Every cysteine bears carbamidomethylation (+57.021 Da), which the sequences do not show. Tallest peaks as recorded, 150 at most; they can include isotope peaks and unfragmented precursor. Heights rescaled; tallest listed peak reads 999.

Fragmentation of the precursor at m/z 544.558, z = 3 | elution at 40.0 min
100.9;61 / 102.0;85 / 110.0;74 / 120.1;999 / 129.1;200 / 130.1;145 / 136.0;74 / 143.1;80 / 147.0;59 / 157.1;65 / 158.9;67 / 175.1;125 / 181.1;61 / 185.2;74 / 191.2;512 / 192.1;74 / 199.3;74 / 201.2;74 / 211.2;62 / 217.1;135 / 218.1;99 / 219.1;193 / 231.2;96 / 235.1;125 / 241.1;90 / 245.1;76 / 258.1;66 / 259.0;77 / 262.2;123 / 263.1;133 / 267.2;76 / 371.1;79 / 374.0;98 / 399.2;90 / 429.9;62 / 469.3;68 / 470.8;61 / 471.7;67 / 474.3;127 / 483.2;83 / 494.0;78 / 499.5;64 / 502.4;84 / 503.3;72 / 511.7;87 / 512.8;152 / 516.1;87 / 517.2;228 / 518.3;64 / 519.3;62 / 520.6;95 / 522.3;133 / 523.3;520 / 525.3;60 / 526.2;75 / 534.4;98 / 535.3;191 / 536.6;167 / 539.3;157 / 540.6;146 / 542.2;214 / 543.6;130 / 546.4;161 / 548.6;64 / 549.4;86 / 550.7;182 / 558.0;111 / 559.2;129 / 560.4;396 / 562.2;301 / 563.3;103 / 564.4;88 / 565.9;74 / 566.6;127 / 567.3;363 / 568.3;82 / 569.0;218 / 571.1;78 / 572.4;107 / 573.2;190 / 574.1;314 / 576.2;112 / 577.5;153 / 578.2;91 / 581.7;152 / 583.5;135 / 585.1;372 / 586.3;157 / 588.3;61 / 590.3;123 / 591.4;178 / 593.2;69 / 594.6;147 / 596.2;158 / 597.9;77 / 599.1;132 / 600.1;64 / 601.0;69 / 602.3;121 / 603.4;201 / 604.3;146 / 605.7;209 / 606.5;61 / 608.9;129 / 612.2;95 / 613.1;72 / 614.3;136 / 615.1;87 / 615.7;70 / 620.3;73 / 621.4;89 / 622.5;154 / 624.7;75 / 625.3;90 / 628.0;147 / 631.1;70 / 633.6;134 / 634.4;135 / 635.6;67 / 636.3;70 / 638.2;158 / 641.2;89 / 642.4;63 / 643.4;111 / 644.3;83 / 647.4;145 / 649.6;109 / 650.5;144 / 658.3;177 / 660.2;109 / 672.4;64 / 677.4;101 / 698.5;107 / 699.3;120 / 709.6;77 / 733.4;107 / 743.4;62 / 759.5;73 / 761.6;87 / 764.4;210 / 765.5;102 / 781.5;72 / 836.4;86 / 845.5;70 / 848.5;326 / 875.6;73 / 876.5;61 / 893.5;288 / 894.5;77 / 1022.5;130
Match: AFFDEEESDYHSR (high, 99%)
Mods: none; Calculated mass: 1630.6536 Da; Matched intensity: 21%; Taxon: Toxoplasma gondii; Precursor neutral mass: 1630.652 Da; Stretches of unproven order: A1-F2, F3-D4
Interpreted peaks:
120.1 immonium F
136.0 immonium Y
157.1 y1-H2O
175.1 y1
191.2 a2
219.1 b2
262.2 y2
399.2 y3
511.7 y8++
562.2 y4
563.3 y4 13C
567.3 y9-H2O++
576.2 y9++
677.4 y5
764.4 y6
765.5 y6 13C
893.5 y7
894.5 y7 13C
1022.5 y8

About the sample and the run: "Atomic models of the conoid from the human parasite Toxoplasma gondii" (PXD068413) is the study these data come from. Taxon: Toxoplasma gondii. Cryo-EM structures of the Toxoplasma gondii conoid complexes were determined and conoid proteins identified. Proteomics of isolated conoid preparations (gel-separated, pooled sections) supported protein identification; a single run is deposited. The digestion used trypsin. The peptides were measured on Orbitrap Eclipse. Fragments were measured at unit resolution, so match them within 0.5 m/z.